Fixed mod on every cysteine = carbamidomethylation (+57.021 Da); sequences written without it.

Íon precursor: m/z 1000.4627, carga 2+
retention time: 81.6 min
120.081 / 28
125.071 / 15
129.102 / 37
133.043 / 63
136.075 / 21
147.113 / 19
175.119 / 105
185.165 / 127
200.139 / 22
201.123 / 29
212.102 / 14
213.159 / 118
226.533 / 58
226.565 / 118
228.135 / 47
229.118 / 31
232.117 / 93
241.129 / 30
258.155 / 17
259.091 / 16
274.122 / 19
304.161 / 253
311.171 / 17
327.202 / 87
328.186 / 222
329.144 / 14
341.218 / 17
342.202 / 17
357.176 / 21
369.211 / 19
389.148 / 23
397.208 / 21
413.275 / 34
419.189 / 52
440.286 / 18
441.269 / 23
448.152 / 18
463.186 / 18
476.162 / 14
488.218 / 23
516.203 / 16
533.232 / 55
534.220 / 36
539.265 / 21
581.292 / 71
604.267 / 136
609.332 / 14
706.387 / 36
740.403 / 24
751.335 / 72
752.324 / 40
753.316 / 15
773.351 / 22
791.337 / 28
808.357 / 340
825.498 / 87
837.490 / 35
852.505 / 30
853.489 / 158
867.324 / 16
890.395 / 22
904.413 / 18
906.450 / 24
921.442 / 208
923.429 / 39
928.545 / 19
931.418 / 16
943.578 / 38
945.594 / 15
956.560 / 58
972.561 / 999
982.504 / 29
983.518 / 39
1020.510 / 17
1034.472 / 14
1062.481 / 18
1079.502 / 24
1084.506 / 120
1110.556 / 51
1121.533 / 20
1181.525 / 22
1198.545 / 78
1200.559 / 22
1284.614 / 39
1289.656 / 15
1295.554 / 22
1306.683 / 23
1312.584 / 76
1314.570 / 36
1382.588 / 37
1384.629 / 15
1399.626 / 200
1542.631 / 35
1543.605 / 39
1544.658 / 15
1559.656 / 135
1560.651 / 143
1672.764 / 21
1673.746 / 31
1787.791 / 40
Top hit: VLN[Deamidated]LCSNNYLGFANDER
Confidence: confident
Not ruled out: none
Chemical formula: C85H130N24O30S; Monoisotopic mass: 1998.9105 Da; Error: +0.2 ppm; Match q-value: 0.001; From protein: 8-amino-7-ketopelargonate synthase (Ferpe_1636, H9UDV1); Location: 41-57; Taxon: Fervidobacterium pennivorans
Labelled peaks: immonium F (120.081), immonium C(cam) (133.043), immonium Y (136.075), y1 (175.119), a2 (185.165), int. LN[Deamidated]-CO (201.123), b2 (213.159), int. LN[Deamidated] (229.118), int. LC (274.122), y2 (304.161), b3 (328.186), int. LN[Deamidated]L (342.202), int. N[Deamidated]LC (389.148), a4 (413.275), y3 (419.189), b4 (441.269), y4-NH3 (516.203), y4 (533.232), y5 (604.267), y6 (751.335), y7-NH3 (791.337), y7 (808.357), y8-NH3 (904.413), y8 (921.442), y9 (1084.506), y10-NH3 (1181.525), y10 (1198.545), y11-NH3 (1295.554), y11 (1312.584), y12-NH3 (1382.588), y12 (1399.626), y13-NH3 (1542.631), y13 (1559.656), y13 M+1 (1560.651)

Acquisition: In terms of species, the sample is from Fervidobacterium pennivorans DSM 9078. Sample conditions: strain: DSM 9078; genome: CP003260. Digestion: trypsin. MS/MS acquired on Orbitrap Exploris 480.